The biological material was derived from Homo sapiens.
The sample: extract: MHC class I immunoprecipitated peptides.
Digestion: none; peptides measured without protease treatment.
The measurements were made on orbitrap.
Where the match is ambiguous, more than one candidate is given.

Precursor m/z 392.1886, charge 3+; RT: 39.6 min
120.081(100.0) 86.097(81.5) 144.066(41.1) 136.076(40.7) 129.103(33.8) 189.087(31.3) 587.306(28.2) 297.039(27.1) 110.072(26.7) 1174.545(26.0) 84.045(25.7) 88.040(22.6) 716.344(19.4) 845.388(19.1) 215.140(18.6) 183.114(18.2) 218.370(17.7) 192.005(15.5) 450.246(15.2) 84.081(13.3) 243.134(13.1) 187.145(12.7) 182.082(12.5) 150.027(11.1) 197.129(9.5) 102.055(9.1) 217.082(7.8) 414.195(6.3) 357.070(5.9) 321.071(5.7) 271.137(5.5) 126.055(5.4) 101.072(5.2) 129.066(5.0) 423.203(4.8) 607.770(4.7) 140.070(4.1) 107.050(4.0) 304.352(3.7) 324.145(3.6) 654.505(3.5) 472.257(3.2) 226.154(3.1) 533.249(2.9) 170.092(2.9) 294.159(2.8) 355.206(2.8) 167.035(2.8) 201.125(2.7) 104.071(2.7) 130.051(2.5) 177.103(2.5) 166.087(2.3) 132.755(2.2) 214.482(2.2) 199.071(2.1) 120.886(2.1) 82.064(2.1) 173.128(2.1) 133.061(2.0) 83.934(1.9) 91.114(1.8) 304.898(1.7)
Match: DTIEEHRQF, 0.99
Mods: none; Elemental formula: C50H75N15O18; Explained intensity: 60%; From protein: Tryptophan--tRNA ligase, cytoplasmic (WARS1, P23381); Residues whose order the peaks leave open: D1-T2, R7-Q8
Identified fragments: 120.081 -> imm. F | 86.097 -> imm. L/I | 189.087 -> a2 | 587.306 -> y4 | 110.072 -> imm. H | 1174.545 -> parent | 84.045 -> imm. E-H2O | 88.040 -> a1 | 716.344 -> y5 | 845.388 -> y6 | 215.140 -> internal TI | 450.246 -> y3 | 243.134 -> internal IE | 187.145 -> internal TI-CO | 197.129 -> internal TI-H2O | 102.055 -> imm. E | 217.082 -> b2 | 414.195 -> y6-H2O 2+ | 101.072 -> imm. Q | 423.203 -> y6 2+ | 294.159 -> y4 2+ | 166.087 -> y1 | 199.071 -> b2-H2O